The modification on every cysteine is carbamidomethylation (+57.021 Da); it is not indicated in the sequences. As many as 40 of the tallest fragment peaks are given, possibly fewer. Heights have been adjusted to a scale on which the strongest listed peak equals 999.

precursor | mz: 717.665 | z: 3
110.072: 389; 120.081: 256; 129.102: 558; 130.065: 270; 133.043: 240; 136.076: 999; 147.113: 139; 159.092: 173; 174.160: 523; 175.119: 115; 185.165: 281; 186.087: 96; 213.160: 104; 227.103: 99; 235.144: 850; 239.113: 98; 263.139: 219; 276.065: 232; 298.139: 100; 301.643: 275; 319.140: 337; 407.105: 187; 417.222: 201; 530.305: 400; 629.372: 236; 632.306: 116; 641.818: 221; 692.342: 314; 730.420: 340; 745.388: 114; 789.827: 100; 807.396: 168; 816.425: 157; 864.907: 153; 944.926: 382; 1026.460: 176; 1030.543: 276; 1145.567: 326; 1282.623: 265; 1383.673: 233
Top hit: VYCDMVTHDGGWTVIQNR (99%)
Molecular formula: C92H139N27O29S2
Calculated monoisotopic mass: 2149.9673 Da
Explained intensity: 71%
Cleavages seen: 13 of 17
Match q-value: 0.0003
Residues the ladder does not order: M5-V6, G10-W12, Q16-N17
Labelled peaks: 175.119 (y1+), 417.222 (y3+), 530.305 (y4+), 629.372 (y5+), 730.420 (y6+), 1030.543 (y9+), 1145.567 (y10+), 1282.623 (y11+), 641.818 (y11++), 1383.673 (y12+), 692.342 (y12++), 807.396 (y14++), 864.907 (y15++), 944.926 (y16++), 1026.460 (y17++), 263.139 (b2+), 235.144 (a2+), 185.165 (VI-CO internal), 213.160 (VI internal), 239.113 (TH internal), 276.065 (CD internal), 407.105 (CDM internal), 110.072 (immonium H), 133.043 (immonium C(cam)), 136.076 (immonium Y), 159.092 (immonium W)

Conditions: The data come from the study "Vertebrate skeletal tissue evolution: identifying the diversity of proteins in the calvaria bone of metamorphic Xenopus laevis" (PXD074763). The sample under study is from Xenopus laevis. Sample conditions: material: calvaria bone (frontoparietal); time: stage NF60 (metamorphic tadpole). Proteolytic enzyme: trypsin. Mass spectrometer Q Exactive HF-X, fragmentation HCD.